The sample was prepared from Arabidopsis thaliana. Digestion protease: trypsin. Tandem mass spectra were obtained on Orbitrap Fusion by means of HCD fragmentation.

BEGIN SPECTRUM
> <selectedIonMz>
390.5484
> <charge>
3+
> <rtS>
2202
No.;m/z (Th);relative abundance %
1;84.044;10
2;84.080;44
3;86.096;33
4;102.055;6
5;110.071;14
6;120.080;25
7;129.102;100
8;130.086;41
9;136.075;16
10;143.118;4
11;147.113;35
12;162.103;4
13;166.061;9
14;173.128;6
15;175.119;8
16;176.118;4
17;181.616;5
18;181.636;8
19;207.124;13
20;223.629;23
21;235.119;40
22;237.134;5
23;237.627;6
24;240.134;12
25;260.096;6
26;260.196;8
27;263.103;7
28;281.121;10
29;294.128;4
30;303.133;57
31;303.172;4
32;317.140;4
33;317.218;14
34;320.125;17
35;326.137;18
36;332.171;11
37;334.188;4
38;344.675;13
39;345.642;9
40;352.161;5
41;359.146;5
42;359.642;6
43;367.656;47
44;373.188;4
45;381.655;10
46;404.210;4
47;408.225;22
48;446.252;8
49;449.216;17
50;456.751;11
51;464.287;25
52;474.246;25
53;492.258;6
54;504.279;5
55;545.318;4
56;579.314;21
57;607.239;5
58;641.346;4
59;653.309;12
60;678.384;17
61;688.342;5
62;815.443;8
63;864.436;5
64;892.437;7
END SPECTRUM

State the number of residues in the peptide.
Residue count: 10.

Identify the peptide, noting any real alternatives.
EKPHVDFGLK, confident

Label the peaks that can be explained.
y1-H2O: 129.102
immonium K-NH3: 84.080
y1-NH3: 130.086
y1: 147.113
immonium L/I: 86.096
y4: 464.287
b4-H2O: 474.246
immonium F: 120.080
y7++: 408.225
y5: 579.314
internal-PHVD: 449.216
internal-DFG: 320.125
y6: 678.384
immonium H: 110.071
y3: 317.218
b6-H2O++: 344.675
internal-PHVDFG: 653.309
b2-H2O: 240.134
y8++: 456.751
immonium E-H2O: 84.044
y7: 815.443
y2: 260.196
b8-H2O: 892.437
b4-H2O++: 237.627
b4: 492.258
a1: 102.055
b6-H2O: 688.342
internal-HVD: 352.161
internal-PHV: 334.188

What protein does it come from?
Synaptotagmin-1 (SYT1, Q9SKR2), residues 201 to 210; it is shared, with other genes numbering 7.

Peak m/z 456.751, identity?
The ion at m/z 456.751 is y8++, corresponding to the last 8 residues (PHVDFGLK), charge 2+.

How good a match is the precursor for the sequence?
Calc. m/z 390.5486, error -0.6 ppm.